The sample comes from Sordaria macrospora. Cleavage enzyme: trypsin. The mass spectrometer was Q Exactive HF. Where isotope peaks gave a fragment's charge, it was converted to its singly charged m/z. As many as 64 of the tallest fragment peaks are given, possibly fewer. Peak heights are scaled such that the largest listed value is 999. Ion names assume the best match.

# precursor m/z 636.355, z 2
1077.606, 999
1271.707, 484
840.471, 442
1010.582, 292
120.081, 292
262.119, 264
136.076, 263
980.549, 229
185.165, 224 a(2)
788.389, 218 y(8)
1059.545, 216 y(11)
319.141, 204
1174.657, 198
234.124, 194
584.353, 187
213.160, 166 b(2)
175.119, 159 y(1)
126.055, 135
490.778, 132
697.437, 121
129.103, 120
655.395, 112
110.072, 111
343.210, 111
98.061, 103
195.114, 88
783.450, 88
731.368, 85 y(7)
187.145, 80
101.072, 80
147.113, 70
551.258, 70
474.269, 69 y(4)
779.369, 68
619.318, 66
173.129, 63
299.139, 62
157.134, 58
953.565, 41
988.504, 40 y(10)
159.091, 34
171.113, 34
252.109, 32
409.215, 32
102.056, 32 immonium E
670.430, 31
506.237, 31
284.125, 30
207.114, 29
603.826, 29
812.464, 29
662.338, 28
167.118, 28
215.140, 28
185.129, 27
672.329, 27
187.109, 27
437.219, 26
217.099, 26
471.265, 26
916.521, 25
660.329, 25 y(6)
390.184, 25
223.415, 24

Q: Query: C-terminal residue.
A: Arginine [R].

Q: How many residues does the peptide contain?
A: The peptide has 13 residues.

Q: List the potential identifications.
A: IVASLGAADIGER
Certainty: 0.90

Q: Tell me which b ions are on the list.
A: b2.

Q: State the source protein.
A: TOG domain-containing protein (SMACR_00424, A0A8S8ZUL2), residues 789 to 801.

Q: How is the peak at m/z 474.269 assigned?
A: m/z 474.269 represents y(4), namely the last 4 residues (IGER), charge 1+.

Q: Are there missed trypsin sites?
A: The peptide contains none.